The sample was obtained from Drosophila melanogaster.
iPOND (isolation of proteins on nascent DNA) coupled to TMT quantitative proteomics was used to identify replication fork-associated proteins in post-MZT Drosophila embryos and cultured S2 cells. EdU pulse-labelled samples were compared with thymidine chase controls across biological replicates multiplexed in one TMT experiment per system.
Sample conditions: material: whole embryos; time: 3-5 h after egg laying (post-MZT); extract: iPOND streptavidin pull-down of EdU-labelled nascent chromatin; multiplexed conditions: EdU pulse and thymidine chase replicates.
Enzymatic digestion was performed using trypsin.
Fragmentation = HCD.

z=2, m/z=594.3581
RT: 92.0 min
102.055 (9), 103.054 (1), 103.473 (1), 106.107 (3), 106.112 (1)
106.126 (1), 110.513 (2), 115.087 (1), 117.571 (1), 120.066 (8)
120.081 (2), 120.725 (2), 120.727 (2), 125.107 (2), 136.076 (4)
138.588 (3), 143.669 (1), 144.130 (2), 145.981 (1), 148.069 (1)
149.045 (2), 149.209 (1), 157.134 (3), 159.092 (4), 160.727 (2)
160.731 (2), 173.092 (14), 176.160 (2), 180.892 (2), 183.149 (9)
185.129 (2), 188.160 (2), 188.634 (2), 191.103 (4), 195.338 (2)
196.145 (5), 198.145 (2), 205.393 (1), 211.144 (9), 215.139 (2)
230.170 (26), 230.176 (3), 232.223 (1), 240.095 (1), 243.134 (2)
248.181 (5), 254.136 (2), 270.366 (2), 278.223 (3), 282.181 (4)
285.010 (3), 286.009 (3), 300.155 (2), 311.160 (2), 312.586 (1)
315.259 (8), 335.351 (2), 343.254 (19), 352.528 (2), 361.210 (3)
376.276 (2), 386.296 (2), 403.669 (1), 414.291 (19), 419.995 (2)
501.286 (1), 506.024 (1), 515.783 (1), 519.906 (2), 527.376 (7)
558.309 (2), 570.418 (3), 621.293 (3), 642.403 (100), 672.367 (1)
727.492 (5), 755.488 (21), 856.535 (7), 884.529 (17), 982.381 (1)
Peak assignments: y(1)-H2O+ (102.055) | y(1)+ (120.066) | internal AL-CO (157.134) | y(2)-H2O+ (173.092) | internal AL (185.129) | y(2)+ (191.103) | internal LE-CO (215.139) | intact tag (230.170) | internal LE (243.134) | internal ALD (300.155) | a(1)+ (315.259) | b(1)+ (343.254) | a(2)+ (386.296) | b(2)+ (414.291) | b(3)+ (527.376) | b(4)+ (642.403) | a(5)+ (727.492) | b(5)+ (755.488) | a(6)+ (856.535) | b(6)+ (884.529)
First choice: [TMT6plex]-LALDLEIAT
Match confidence: 50%
Other possibilities: [TMT6plex]-LALDIEIAT, 50%